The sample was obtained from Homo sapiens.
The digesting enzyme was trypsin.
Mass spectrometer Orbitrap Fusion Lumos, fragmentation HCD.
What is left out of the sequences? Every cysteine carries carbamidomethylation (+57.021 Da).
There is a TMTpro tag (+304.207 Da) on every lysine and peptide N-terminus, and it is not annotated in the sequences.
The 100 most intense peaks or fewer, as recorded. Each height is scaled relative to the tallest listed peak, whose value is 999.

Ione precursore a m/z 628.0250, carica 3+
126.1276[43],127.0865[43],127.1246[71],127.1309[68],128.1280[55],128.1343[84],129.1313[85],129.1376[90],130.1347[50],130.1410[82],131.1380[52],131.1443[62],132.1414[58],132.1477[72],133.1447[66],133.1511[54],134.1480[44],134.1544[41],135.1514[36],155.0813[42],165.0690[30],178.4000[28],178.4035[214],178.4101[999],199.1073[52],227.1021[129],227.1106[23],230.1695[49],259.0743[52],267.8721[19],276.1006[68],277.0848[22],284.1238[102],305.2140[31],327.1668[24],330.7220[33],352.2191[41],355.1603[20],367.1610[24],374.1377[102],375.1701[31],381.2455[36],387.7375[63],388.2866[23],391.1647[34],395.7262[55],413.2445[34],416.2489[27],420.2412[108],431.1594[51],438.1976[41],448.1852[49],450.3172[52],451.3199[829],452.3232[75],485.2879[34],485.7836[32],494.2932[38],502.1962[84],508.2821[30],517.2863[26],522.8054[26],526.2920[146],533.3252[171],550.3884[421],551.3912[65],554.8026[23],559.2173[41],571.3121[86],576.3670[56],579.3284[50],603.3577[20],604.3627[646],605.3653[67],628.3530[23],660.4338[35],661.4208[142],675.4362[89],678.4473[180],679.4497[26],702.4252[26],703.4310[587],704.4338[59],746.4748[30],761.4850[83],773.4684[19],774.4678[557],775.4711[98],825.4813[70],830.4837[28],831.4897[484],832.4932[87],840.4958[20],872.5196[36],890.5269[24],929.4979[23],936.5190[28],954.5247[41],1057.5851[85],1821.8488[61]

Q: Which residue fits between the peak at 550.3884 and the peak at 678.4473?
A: Measured gap 128.0589 versus residue mass 128.0586: a match to glutamine (Q).

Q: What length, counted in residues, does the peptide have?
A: Residue count: 12.

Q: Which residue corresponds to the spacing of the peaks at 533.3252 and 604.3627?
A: The step is 71.0375; alanine (A) has residue mass 71.0371 and matches it.

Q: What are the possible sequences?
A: DLAVAGPEM(ox)QVK
ID confidence: 0.99

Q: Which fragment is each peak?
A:
126.13: tag reporter
127.09: int(GP-CO)
127.12: tag reporter
127.13: tag reporter
128.13: tag reporter
128.13: tag reporter
129.13: tag reporter
129.14: tag reporter
130.13: tag reporter
130.14: tag reporter
131.14: tag reporter
131.14: tag reporter
132.14: tag reporter
132.15: tag reporter
133.14: tag reporter
133.15: tag reporter
134.15: tag reporter
134.15: tag reporter
135.15: tag reporter
155.08: int(GP)
199.11: int(PE-CO)
227.10: int(PE)
259.07: int(EM(ox)-H2O)
276.10: int(M(ox)Q)
277.08: int(EM(ox))
284.12: int(GPE)
305.21: intact tag
355.16: int(AGPE)
374.14: int(PEM(ox))
375.17: int(M(ox)QV)
381.25: y4-CH4SO^2+
413.24: y4^2+
420.24: b1
431.16: int(GPEM(ox))
451.32: y1
452.32: y1 M+1
494.29: y6-CH4SO^2+
502.20: int(PEM(ox)Q)
517.29: y6-H2O^2+
522.81: y7-CH4SO^2+
526.29: y6^2+
533.33: b2
550.39: y2
551.39: y2 M+1
554.80: y7^2+
576.37: a3
604.36: b3
605.37: b3 M+1
660.43: y3-H2O
661.42: y3-NH3
675.44: a4
678.45: y3
679.45: y3 M+1
703.43: b4
704.43: b4 M+1
746.47: a5
761.49: y4-CH4SO
774.47: b5
775.47: b5 M+1
825.48: y4
831.49: b6
832.49: b6 M+1
890.53: y5-CH4SO
936.52: y5-H2O
954.52: y5
1057.59: b8

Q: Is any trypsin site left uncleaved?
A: No missed sites.

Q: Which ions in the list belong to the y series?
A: y1, y2, y3, y4, y5, y6 and y7.

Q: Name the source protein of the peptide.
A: Major vault protein (MVP, Q14764), residues 809 to 820.

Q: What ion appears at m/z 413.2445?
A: The peak at m/z 413.2445 comes from y4^2+, that is, the last 4 residues (MQVK), charge 2+.